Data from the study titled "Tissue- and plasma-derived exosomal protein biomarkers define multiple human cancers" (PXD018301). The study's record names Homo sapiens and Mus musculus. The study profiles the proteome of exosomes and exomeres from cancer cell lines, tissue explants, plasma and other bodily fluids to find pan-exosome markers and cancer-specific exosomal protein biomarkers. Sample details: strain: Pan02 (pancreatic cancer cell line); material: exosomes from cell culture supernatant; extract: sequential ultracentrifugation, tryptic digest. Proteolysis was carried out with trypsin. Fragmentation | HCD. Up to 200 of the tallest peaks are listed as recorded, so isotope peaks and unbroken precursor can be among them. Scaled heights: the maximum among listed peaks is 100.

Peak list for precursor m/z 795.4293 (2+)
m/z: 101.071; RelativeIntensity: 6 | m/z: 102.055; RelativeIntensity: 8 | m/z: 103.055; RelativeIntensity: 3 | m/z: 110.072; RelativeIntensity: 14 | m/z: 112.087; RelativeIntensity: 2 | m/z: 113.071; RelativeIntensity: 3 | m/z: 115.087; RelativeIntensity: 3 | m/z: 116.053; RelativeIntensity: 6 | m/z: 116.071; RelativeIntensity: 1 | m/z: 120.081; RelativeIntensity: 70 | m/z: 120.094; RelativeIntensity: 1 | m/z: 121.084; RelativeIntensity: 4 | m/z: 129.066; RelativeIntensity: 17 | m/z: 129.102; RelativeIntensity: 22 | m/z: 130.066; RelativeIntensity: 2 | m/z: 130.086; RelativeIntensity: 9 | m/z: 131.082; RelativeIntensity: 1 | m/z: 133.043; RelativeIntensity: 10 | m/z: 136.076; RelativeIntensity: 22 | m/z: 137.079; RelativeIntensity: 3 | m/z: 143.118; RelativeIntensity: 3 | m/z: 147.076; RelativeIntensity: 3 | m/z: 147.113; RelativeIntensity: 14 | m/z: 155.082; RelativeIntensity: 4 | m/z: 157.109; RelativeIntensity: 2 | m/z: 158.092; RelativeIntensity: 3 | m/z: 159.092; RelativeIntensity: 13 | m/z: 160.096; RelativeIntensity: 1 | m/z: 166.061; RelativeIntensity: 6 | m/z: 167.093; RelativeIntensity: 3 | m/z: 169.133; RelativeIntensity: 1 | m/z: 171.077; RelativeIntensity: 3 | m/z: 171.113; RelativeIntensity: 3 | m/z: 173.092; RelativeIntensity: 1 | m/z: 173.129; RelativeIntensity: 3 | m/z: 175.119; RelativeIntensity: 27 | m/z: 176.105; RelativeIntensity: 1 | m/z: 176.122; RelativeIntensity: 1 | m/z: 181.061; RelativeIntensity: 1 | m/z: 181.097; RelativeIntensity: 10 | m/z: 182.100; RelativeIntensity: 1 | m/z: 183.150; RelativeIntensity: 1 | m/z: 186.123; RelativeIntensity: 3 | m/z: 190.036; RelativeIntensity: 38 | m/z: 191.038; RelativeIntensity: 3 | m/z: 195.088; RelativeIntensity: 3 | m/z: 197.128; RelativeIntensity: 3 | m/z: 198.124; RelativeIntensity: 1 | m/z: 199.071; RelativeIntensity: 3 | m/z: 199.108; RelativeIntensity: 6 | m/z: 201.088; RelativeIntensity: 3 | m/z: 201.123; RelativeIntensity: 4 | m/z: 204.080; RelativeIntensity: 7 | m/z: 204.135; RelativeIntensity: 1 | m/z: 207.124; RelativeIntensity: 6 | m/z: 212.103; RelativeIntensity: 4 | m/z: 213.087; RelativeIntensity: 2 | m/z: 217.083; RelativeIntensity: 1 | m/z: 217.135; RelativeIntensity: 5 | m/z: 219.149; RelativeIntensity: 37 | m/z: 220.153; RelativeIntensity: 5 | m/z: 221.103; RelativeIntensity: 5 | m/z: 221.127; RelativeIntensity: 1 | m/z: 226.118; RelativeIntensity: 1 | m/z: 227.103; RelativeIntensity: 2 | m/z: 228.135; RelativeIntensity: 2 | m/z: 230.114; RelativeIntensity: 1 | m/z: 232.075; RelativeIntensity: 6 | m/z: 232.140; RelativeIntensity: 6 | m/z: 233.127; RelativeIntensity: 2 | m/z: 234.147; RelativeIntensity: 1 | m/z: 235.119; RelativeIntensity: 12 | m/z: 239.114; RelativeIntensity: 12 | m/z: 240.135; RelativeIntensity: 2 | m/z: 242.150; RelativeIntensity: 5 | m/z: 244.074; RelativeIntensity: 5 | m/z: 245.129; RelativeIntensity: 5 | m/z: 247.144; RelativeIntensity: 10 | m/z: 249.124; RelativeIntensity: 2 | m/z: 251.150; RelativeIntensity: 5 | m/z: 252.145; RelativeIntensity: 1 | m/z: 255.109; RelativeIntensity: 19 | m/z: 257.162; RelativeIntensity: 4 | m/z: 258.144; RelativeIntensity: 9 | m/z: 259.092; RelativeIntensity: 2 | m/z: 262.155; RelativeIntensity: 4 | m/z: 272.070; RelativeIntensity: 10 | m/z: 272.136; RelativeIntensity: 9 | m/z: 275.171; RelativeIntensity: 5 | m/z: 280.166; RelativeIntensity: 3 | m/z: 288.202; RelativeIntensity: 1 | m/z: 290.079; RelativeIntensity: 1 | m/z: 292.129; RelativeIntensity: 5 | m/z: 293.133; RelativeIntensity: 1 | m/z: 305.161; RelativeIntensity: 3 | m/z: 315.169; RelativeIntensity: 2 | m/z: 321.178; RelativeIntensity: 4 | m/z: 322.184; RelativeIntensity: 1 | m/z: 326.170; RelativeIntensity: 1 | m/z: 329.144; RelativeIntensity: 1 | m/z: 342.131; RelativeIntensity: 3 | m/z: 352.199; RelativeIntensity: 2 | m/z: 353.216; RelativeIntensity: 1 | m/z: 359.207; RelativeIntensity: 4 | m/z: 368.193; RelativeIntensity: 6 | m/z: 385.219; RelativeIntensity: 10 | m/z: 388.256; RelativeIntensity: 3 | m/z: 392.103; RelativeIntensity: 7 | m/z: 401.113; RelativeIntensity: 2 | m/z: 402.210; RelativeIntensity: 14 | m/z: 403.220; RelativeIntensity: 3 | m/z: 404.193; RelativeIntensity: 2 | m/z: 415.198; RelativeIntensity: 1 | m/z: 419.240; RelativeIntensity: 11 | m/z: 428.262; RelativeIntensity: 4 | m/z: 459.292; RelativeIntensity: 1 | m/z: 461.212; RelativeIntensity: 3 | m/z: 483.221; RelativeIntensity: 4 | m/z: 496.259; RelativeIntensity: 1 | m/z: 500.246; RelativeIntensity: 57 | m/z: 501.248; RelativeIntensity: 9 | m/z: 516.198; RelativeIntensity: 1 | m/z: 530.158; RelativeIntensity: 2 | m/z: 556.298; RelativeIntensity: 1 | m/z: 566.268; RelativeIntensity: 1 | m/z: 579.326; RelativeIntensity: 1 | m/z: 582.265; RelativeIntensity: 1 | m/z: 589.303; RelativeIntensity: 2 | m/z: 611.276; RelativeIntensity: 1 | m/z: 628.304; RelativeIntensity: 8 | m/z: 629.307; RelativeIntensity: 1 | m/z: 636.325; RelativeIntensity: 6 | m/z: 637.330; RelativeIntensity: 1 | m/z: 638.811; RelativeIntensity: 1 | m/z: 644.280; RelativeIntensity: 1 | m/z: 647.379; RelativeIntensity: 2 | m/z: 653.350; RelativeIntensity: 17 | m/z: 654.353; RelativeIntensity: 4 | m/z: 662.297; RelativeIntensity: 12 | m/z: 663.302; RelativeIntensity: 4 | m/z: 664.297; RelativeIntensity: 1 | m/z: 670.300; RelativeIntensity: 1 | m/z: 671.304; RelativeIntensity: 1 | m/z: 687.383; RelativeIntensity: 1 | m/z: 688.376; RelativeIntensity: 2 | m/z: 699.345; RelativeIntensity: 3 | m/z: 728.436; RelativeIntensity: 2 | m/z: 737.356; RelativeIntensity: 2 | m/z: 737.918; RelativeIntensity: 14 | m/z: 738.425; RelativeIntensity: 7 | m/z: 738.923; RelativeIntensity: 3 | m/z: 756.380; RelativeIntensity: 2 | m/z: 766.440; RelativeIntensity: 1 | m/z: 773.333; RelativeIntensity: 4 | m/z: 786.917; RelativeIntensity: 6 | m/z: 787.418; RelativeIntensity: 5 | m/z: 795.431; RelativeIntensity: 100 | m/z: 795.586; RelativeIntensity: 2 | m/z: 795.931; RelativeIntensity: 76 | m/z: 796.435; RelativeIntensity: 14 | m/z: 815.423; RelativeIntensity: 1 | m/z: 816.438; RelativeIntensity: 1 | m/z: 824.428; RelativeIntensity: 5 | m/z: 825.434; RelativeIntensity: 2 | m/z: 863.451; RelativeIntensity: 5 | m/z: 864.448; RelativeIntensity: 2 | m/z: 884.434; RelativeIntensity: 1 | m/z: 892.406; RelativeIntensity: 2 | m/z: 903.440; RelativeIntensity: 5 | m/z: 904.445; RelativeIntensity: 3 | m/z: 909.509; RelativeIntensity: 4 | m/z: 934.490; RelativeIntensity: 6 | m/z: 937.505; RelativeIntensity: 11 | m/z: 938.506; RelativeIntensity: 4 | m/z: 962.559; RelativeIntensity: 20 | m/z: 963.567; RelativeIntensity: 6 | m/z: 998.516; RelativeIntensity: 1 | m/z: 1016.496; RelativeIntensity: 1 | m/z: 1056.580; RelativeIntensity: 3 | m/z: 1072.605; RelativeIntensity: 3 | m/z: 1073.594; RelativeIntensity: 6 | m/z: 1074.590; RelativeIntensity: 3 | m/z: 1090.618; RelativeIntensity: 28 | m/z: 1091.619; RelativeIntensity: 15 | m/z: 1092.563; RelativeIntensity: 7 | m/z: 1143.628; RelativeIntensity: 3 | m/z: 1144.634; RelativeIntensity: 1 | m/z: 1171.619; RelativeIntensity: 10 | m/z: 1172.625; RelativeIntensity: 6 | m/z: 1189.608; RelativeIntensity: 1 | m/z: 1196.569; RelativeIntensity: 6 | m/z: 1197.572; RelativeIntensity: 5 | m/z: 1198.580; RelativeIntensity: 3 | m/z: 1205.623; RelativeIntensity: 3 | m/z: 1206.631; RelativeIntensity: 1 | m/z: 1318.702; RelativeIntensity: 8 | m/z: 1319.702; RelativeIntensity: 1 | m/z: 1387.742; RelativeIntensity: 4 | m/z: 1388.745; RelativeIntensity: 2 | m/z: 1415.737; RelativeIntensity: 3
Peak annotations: 175.119: y1; 419.240: y3; 556.298: y4; 653.350: y5; 766.440: y6; 962.559: y8; 1090.618: y9; 737.918: y12^2; 272.136: b2; 385.219: b3; 500.246: b4; 628.304: b5; 824.428: b7; 937.505: b8; 1171.619: b10; 1415.737: b12; 157.109: y1-H2O; 158.092: y1-NH3; 305.161: y2-NH3; 402.210: y3-NH3; 636.325: y5-NH3; 1073.594: y9-NH3; 255.109: b2-NH3; 368.193: b3-NH3; 483.221: b4-NH3; 611.276: b5-NH3; 796.435: a7; 909.509: a8; 1143.628: a10; 1387.742: a12; 786.917: precursor-NH3^2; 795.431: precursor^2; 169.133: int. PV-CO; 197.128: int. PV; 198.124: int. QP-CO; 207.124: int. PH-CO; 217.135: int. PF-CO; 226.118: int. QP; 235.119: int. PH; 245.129: int. PF; 101.071: Q immonium; 110.072: H immonium; 112.087: R-NH3 immonium; 120.081: F immonium; 121.084: F immonium M+1; 176.122: y1 M+1; 501.248: b4 M+1; 629.307: b5 M+1; 637.330: y5-NH3 M+1; 654.353: y5 M+1; 738.425: y12^2 M+1; 738.923: y12^2 M+2; 787.418: precursor-NH3^2 M+1; 795.931: precursor^2 M+1; 825.434: b7 M+1; 938.506: b8 M+1; 963.567: y8 M+1; 1074.590: y9-NH3 M+1; 1091.619: y9 M+1; 1144.634: a10 M+1; 1172.625: b10 M+1; 1388.745: a12 M+1
Hits:
1. DRLDQPVIPHPFR: confident
Modified residues: none
Monoisotopic mass: 1588.8474 Da
Precursor error: -2.1 ppm
Bond coverage: 10 of 12
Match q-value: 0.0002
Measured neutral mass: 1588.844 Da